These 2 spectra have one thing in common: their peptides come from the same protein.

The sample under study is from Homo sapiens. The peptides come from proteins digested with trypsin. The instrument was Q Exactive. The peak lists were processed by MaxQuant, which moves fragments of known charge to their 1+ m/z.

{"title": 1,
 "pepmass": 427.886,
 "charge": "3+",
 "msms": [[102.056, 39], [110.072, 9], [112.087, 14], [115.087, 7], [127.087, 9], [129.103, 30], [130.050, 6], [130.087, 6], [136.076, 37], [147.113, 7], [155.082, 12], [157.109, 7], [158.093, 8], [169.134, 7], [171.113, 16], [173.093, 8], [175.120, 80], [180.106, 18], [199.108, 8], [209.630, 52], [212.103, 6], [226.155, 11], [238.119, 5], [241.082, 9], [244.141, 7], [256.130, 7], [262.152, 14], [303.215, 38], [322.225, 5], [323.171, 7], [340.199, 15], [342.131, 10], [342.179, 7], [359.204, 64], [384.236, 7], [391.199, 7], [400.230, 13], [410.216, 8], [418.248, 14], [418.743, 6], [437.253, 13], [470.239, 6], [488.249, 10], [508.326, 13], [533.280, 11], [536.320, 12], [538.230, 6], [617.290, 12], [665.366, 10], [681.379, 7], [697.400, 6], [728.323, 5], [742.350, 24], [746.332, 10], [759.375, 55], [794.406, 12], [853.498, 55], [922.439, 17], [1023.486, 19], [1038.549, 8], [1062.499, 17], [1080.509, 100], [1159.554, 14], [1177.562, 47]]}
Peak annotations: 175.120 (y_1+), 262.152 (y_2+), 359.204 (y_3+), 180.106 (y_3++), 488.249 (y_4+), 617.290 (y_5+), 746.332 (y_6+), 226.155 (b_2+), 340.199 (b_3+), 437.253 (b_4+), 536.320 (b_5+), 665.366 (b_6+), 794.406 (b_7+), 157.109 (y_1-H2O+), 158.093 (y_1-NH3+), 244.141 (y_2-H2O+), 342.179 (y_3-NH3+), 470.239 (y_4-H2O+), 728.323 (y_6-H2O+), 323.171 (b_3-NH3+), 508.326 (a_5+), 102.056 (Imm-E), 112.087 (Imm-R-NH3)
Ranked matches:
- KPNPVEEEPSR - firm

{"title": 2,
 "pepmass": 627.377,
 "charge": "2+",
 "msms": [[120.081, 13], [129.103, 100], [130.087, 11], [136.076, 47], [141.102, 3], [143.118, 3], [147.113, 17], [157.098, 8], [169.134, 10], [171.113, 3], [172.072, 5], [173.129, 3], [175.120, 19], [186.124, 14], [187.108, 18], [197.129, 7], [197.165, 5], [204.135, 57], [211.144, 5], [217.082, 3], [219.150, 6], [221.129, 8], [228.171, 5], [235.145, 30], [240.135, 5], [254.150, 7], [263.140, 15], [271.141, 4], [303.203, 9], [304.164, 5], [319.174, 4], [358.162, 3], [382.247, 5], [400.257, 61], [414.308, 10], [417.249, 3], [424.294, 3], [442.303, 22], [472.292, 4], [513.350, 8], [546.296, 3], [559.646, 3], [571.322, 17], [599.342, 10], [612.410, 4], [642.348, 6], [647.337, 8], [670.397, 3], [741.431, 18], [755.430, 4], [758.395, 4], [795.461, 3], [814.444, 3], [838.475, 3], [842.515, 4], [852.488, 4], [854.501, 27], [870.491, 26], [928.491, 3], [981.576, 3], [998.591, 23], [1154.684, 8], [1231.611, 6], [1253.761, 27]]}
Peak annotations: 147.113 (y_1+), 204.135 (y_2+), 303.203 (y_3+), 400.257 (y_4+), 612.410 (y_6+), 870.491 (y_8+), 998.591 (y_9+), 1154.684 (y_11+), 157.098 (b_2+), 642.348 (b_6+), 854.501 (b_8+), 130.087 (y_1-NH3+), 186.124 (y_2-H2O+), 187.108 (y_2-NH3+), 382.247 (y_4-H2O+), 852.488 (y_8-H2O+), 129.103 (a_2+), 228.171 (a_3+), 169.134 (int PV-CO), 197.129 (int PV), 211.144 (int LP), 254.150 (int PVG), 358.162 (int EEV)
Ranked matches:
- VGVKEEVLPVGK - firm

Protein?
Proliferation marker protein Ki-67 (MKI67, P46013).